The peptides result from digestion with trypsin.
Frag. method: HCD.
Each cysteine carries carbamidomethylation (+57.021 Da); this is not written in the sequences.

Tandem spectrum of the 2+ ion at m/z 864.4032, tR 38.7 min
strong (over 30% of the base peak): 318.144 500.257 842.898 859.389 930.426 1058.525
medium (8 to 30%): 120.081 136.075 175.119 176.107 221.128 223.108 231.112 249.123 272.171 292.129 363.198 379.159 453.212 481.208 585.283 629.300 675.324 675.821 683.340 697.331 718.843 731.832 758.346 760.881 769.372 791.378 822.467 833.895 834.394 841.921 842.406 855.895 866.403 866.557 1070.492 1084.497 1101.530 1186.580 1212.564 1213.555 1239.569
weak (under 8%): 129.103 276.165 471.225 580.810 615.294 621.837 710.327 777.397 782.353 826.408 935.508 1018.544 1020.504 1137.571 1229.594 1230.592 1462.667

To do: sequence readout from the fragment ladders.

Precursor m/z 864.4032 at 2+ works out to 1726.792 Da neutral mass.

Reading the y ions from the C-terminus, with water plus a proton (19.018) as the start:
y1 175.119: +156.101 = R
y2 276.165: +101.046 = T
y3 363.198: +87.033 = S
y4 500.257: +137.059 = H
y5 629.300: +129.043 = E
y6 758.346: +129.046 = E
y7 859.389: +101.043 = T
y8 930.426: +71.037 = A
y9 1058.525: +128.099 = K
y10 1186.580: +128.055 = Q
Subtracting the last y ion from MH+: 541.22 = a gap of unknown composition

From a start of one proton (1.007), the b ions read from the N-terminal end:
b2 292.129: +291.122 = a gap consistent with Q + Y
b3 379.159: +87.030 = S

Given the precursor mass, the b ion at 379.159 and the y ion at 1186.580 break bonds that are 163.07 apart: Y

Result: [gap 291.122]SYQKATEEHSTR, incomplete where a mass is shown.

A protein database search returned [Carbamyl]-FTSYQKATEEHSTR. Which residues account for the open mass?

The gap of 291.122 is [Carbamyl]-FT, calculated 291.122.
Peptide mass: 1726.791 Da (calculated).

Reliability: 0.99
Ion assignments: 930.426 [y8+], 859.389 [y7+], 1058.525 [y9+], 500.257 [y4+], 855.895 [precursor-NH3++], 363.198 [y3+], 758.346 [y6+], 629.300 [y5+], 120.081 [Imm-F], 136.075 [Imm-Y], 175.119 [y1+], 718.843 [y12++], 1186.580 [y10+], 585.283 [y10-NH3++], 379.159 [b3+], 675.821 [y11++ isotope], 675.324 [y11++], 769.372 [y13++], 292.129 [b2+], 710.327 [y12-NH3++], 276.165 [y2+]